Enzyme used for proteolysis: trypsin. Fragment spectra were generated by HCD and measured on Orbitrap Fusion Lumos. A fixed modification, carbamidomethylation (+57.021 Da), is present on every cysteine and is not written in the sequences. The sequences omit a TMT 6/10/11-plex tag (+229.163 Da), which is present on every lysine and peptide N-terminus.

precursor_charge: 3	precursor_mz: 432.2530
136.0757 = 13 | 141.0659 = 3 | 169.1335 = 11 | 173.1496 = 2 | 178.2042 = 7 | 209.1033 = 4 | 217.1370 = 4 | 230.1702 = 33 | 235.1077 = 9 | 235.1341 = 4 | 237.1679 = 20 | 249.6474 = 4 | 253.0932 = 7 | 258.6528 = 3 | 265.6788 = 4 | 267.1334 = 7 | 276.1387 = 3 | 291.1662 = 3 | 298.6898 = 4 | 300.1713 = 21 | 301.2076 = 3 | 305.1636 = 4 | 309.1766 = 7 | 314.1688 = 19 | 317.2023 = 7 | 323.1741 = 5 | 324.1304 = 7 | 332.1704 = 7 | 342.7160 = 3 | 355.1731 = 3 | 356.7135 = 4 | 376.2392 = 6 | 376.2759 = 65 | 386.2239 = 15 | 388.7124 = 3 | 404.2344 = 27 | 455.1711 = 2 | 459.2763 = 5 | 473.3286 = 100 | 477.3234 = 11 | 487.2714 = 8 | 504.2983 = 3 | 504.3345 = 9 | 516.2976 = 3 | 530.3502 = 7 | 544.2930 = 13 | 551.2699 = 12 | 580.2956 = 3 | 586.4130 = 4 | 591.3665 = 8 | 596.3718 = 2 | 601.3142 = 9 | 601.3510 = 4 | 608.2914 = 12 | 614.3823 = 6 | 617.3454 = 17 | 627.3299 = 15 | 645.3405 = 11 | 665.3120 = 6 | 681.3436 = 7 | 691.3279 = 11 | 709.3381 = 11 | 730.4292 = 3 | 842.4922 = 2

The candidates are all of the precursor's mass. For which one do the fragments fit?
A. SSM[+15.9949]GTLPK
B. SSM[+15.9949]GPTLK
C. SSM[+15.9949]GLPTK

A. b and y ions that find a matching peak: 9 for A, 5 for B and 6 for C.

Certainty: secure, 99%
Peaks accounted for:
| m/z | ion |
|---|---|
| 376.28 | y_1 +K |
| 473.33 | y_2 +P |
| 237.17 | y_2(2+) |
| 586.41 | y_3 +L |
| 317.20 | b_1 +S |
| 404.23 | b_2 +S |
| 551.27 | b_3 +M[+15.9949] |
| 608.29 | b_4 +G |
| 709.34 | b_5 +T |
| 386.22 | b_2-H2O |
| 487.27 | b_3-CH4SO |
| 544.29 | b_4-CH4SO |
| 645.34 | b_5-CH4SO |
| 691.33 | b_5-H2O |
| 376.24 | a_2 |
| 580.30 | a_4 |
| 681.34 | a_5 |
| 230.17 | intact tag |